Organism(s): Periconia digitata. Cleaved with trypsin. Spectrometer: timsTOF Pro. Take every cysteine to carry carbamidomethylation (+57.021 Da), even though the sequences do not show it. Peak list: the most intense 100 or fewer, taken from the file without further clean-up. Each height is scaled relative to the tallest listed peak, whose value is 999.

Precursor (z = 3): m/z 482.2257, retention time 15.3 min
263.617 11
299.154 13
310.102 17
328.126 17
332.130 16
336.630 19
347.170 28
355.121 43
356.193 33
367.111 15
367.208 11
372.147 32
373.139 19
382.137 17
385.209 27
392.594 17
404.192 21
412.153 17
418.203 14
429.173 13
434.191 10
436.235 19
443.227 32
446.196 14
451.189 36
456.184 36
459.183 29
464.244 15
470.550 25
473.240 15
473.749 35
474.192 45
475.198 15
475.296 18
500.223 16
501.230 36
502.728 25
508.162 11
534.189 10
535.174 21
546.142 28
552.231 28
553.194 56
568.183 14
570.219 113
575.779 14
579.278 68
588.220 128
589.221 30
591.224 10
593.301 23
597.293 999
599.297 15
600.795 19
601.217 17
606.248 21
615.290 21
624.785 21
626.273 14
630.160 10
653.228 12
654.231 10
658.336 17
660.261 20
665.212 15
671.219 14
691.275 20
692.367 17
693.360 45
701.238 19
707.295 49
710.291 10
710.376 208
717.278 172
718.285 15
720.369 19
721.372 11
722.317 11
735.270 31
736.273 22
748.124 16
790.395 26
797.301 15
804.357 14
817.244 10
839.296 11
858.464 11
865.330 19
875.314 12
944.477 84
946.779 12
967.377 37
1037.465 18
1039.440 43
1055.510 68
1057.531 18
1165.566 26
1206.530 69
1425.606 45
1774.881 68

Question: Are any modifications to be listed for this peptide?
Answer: Nope.

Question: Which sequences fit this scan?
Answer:
1. EDQQSFLPDHTK, probability 99%

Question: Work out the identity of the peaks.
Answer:
299.154 y5^2
355.121 b3-18
367.208 y3-18
372.147 DQQ internal
373.139 b3
385.209 y3
451.189 PDHT internal
570.219 b5-18
579.278 y5-18
588.220 b5
589.221 b5 M+1
597.293 y5
600.795 y10^2
692.367 y6-18
693.360 y6-17
710.376 y6
717.278 b6-18
718.285 b6-18 M+1
944.477 y8
1055.510 y9-17

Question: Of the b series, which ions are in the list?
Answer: b3 and b5.